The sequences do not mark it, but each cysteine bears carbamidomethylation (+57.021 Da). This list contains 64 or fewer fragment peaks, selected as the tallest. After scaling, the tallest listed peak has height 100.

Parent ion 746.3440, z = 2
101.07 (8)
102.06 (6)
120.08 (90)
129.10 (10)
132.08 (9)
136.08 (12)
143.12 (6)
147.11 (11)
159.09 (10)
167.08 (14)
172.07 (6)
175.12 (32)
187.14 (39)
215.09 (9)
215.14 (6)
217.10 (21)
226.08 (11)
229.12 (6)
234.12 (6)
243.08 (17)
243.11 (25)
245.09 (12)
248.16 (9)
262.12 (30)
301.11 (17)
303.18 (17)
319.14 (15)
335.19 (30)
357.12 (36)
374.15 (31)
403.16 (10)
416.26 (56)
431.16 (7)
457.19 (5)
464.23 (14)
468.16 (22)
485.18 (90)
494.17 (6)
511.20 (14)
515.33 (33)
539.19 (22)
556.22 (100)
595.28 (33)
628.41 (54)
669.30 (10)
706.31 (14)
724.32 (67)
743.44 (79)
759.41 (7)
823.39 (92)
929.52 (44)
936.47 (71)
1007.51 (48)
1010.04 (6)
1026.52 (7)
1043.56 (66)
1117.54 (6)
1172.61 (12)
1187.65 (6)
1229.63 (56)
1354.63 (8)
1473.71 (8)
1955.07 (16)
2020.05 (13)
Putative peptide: (pyro)-QMNQALVEMESTK
Certainty: high
Modifications: cyclisation to pyroglutamate on the N-terminus
Chemical formula: C61H102N16O23S2
Intensity explained: 48%
Bond coverage: 11 of 12
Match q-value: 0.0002
Precursor neutral mass: 1490.673 Da
Matched peaks:
* 101.07 = Q immonium
* 102.06 = E immonium
* 129.10 = y1-H2O
* 147.11 = y1
* 215.09 = a2
* 229.12 = internal VE
* 243.08 = b2
* 243.11 = internal NQ
* 248.16 = y2
* 335.19 = y3
* 357.12 = b3
* 374.15 = internal MNQ
* 457.19 = a4
* 464.23 = y4
* 468.16 = b4-NH3
* 485.18 = b4
* 539.19 = b5-NH3
* 556.22 = b5
* 595.28 = y5
* 669.30 = b6
* 706.31 = y6-H2O
* 724.32 = y6
* 823.39 = y7
* 936.47 = y8
* 1007.51 = y9

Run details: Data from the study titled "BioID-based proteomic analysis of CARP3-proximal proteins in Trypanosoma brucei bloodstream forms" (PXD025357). Sample source (organism): Trypanosoma brucei. The study asks which proteins lie close to the flagellar tip protein CARP3, which is needed for social motility and tsetse fly salivary gland colonization in Trypanosoma brucei. Conditions of this sample: material: cells; time: bloodstream form. The proteins underwent trypsin digestion. MS/MS acquired on Q Exactive. Peaks come from MaxQuant's processed lists, in which most multiply charged fragments are given as 1+.